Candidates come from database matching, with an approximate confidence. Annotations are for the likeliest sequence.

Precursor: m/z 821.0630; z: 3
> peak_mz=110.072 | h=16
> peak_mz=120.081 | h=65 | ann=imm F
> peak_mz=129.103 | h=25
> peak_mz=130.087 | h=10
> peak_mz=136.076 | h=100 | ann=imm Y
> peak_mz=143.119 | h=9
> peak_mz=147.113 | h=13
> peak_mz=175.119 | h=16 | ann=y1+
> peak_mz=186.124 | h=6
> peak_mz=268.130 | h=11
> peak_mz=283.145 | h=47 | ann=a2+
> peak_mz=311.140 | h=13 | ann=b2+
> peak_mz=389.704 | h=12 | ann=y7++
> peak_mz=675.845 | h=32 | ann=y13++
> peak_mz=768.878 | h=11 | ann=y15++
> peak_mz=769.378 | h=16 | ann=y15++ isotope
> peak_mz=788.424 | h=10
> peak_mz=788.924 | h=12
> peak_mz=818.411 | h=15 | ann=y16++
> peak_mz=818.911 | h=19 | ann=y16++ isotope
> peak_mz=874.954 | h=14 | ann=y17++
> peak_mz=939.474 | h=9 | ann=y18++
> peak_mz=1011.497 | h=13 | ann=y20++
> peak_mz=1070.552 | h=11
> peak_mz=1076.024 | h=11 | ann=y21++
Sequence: FYEGSELVADSGVTIDTTMRGGR, probable, 90%
Elemental formula: C104H165N29O38S | Monoisotopic mass: 2460.1591 Da | Mass error: +3.3 ppm | Share of listed intensity explained: 76% | Bonds covered: 9 of 22 | Species: Equus caballus | Precursor neutral mass: 2460.167 Da | Order taken from the database: F1-Y2, G4-S5, A9-D10, S11-D16, T17-G22

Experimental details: Material from Equus caballus was analysed. Experimental condition: material: synovial fluid; extract: ProteoMiner depleted. Enzymatic digestion was performed using trypsin. Measured on Q Exactive.